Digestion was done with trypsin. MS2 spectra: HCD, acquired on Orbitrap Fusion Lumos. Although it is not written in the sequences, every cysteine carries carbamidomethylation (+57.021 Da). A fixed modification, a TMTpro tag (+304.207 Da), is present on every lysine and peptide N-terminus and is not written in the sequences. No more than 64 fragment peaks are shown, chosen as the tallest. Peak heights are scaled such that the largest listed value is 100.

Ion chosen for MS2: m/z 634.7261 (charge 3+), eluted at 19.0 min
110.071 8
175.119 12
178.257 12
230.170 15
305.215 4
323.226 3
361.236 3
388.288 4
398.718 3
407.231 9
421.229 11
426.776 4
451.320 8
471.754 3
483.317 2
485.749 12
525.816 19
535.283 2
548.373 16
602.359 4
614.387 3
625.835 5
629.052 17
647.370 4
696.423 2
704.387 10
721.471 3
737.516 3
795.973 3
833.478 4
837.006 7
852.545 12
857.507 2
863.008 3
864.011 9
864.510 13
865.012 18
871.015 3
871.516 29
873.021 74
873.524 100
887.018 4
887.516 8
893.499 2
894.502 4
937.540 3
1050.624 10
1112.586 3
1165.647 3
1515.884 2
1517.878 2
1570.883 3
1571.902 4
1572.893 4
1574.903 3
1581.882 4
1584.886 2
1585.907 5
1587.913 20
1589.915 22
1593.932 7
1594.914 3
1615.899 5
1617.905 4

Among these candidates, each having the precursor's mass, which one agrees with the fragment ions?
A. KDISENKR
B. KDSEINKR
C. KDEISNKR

KDISENKR, listed as A.

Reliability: very high
Marked peaks:
ion	m/z
y1	175.119
whole tag	305.215
y3²⁺	361.236
b2²⁺	426.776
b3²⁺	483.317
y6²⁺	525.816
p-NH3³⁺	629.052
y3	721.471
b1	737.516
y4-NH3	833.478
b2	852.545
y5	937.540
y6	1050.624
y7	1165.647